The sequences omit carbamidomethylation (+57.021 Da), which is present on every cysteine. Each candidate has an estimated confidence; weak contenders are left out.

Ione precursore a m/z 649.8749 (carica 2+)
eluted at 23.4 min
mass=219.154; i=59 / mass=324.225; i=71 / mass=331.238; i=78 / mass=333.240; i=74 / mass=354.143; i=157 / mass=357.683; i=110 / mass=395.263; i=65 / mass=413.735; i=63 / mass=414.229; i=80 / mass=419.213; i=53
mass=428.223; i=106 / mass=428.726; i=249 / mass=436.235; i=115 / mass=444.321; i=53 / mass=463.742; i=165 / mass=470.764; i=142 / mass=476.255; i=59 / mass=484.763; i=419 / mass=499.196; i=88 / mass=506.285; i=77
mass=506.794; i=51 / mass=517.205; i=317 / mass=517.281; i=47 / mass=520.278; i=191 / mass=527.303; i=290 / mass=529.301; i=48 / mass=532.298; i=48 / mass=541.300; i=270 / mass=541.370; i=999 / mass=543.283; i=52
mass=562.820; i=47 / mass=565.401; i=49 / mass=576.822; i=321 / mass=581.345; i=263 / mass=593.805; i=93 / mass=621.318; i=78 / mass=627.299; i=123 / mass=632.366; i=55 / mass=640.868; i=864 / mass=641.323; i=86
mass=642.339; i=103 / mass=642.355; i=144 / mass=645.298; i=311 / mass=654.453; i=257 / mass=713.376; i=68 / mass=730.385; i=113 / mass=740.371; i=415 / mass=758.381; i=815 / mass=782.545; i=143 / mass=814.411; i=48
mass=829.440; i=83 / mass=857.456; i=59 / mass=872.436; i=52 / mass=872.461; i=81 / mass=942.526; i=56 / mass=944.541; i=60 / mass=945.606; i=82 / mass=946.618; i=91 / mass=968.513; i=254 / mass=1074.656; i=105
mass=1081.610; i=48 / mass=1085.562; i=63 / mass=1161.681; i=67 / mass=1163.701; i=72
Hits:
- HSEYKIPIIAK (secure)
Mods: none
Molecular formula: C61H99N15O16
Calculated mass: 1297.7394 Da
Share of listed intensity explained: 69%
Cleavages seen: 10 of 10
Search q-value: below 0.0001
Observed mass: 1297.735 Da
Annotation:
331.238 → y3
354.143 → b3
395.263 → internal-PIIA
419.213 → b7-H2O 2+
428.223 → b7 2+
444.321 → y4
476.255 → b8-NH3 2+
484.763 → b8 2+
499.196 → b4-H2O
517.205 → b4
532.298 → b9-H2O 2+
541.300 → b9 2+
541.370 → y5
576.822 → b10 2+
581.345 → y10 2+
627.299 → b5-H2O
640.868 → precursor-H2O 2+
645.298 → b5
654.453 → y6
730.385 → a6
740.371 → b6-H2O
758.381 → b6
782.545 → y7
945.606 → y8
946.618 → y8 13C
968.513 → b8
1074.656 → y9
1081.610 → b9
1161.681 → y10

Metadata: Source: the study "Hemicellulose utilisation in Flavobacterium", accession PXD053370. Origin (species): Flavobacterium sp. F52. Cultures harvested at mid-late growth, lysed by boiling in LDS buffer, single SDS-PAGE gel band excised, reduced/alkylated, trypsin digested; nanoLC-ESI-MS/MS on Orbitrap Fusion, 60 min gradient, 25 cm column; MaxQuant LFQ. Recorded for this sample: strain: DSM2064 (UW101); material: whole cells; medium: minimal A medium with xyloglucan. The enzyme used for digestion was trypsin. Acquisition instrument: Orbitrap Fusion.